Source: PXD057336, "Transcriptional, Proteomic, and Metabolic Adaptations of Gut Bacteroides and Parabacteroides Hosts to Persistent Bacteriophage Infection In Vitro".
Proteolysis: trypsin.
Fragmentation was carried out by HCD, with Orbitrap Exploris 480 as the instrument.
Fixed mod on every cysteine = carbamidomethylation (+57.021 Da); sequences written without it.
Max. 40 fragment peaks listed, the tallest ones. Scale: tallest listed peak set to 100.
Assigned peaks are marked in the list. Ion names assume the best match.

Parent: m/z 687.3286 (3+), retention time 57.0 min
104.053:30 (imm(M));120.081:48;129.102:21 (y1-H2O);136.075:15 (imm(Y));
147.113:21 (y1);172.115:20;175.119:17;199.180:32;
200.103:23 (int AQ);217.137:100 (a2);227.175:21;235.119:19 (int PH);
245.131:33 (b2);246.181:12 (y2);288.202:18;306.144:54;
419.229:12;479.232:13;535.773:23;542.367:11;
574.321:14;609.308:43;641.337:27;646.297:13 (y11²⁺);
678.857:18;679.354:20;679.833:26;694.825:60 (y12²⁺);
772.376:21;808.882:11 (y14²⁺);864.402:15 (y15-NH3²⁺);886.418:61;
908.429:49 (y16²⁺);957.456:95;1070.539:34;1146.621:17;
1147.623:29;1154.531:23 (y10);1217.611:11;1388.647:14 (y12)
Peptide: MLAQLDPHSTYNNAEEVK (highly likely)
Elemental formula: C88H138N24O31S; Monoisotopic mass: 2058.9681 Da; Bonds covered: 7 of 17; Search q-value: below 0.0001; Precursor neutral mass: 2058.964 Da; Residues the ladder does not order: M1-L2, A3-Q4, L5-D6, S9-E16